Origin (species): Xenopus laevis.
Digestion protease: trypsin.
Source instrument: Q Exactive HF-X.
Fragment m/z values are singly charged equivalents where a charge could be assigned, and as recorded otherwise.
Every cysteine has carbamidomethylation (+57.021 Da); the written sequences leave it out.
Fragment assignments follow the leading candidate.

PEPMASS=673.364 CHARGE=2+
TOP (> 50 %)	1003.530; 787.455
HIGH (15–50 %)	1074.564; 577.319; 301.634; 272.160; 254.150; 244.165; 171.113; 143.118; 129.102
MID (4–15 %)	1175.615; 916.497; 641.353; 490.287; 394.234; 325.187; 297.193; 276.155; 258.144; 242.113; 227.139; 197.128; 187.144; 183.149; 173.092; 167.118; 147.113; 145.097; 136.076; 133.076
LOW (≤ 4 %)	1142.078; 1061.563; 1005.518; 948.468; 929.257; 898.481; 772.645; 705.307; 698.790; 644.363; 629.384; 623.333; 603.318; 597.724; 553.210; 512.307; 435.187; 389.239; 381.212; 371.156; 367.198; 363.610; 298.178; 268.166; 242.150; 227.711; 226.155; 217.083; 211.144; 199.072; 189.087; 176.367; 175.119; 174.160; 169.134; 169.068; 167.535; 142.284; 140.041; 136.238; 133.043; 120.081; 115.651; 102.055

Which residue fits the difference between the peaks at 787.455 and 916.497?
The gap equals 129.042 and corresponds to glutamate (E), which has a residue mass of 129.043.

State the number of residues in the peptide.
A total of 13 residues.

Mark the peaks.
- y(1)+ +K, 147.113
- y(2)+ +E, 276.155
- y(3)+ +L, 389.239
- y(4)+ +T, 490.287
- y(5)+ +S, 577.319
- y(7)+ +PI, 787.455
- y(7)++, 394.234
- y(8)+ +E, 916.497
- y(9)+ +S, 1003.530
- y(10)+ +A, 1074.564
- y(11)+ +T, 1175.615
- b(2)+ +GL, 171.113
- b(3)+ +T, 272.160
- y(1)-H2O+, 129.102
- y(2)-H2O+, 258.144
- y(8)-H2O+, 898.481
- b(3)-H2O+, 254.150
- b(4)-H2O+, 325.187
- a(2)+, 143.118
- a(3)+, 244.165
- internal-TA-CO, 145.097
- internal-TA, 173.092
- internal-PI-CO, 183.149
- internal-ST, 189.087
- internal-SE-H2O, 199.072
- internal-PI, 211.144
- internal-SE, 217.083
- internal-PIS, 298.178
- internal-PISTL, 512.307
- internal-PISTLE, 641.353
- immonium E, 102.055

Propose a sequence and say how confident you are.
  GLTASEPISTLEK (0.99)